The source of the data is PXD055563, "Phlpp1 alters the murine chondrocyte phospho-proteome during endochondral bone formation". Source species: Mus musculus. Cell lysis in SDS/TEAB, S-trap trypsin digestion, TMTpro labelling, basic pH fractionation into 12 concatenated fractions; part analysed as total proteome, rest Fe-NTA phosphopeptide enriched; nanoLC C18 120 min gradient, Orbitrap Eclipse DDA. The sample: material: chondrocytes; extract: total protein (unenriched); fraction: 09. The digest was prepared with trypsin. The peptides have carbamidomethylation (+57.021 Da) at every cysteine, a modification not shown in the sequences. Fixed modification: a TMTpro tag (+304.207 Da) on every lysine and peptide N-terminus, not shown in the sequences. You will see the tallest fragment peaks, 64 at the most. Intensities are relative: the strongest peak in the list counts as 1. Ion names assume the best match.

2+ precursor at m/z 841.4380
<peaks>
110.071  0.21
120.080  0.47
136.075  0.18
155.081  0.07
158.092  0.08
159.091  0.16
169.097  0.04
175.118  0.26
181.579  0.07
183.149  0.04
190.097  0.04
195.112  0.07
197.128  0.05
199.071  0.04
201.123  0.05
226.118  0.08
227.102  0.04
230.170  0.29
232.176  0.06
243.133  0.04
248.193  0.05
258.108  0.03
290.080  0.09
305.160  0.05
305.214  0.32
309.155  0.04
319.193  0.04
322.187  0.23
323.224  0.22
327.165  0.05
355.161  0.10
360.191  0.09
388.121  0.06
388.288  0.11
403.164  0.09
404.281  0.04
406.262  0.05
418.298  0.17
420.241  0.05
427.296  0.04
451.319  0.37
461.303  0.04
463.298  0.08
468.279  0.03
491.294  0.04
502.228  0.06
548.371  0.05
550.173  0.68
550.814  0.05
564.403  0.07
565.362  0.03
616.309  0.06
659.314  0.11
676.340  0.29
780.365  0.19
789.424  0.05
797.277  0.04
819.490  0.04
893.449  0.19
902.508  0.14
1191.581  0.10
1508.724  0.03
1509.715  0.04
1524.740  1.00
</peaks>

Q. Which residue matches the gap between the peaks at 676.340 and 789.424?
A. With a residue mass of 113.084, leucine or isoleucine (L/I) matches the gap of 113.084.

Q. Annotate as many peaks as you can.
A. y1 +R (175.12), y2 +F (322.19), y6 (676.34), y7 +I (789.42), y8 +L (902.51), y10 +CE (1191.58), b1 +W (491.29), b3 +CE (780.37), b4 +L (893.45), y1-NH3 (158.09), y2-NH3 (305.16), y6-NH3 (659.31), a1 (463.30), internal PGA (226.12), internal GAE (258.11), internal PGAE (355.16), internal CEL (403.16), internal PGAEF (502.23), Imm-F (120.08), Imm-W (159.09), whole tag (305.21)

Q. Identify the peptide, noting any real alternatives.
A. WCELIPGAEFR (99%)

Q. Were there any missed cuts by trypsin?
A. No, none.

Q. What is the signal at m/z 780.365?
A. m/z 780.365 represents b3, namely the first 3 residues (WCE), charge 1+.

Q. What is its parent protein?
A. Translation initiation factor eIF2 assembly protein (Cdc123, Q8CII2), residues 169 to 179.

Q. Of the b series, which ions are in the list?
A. b1, b3 and b4.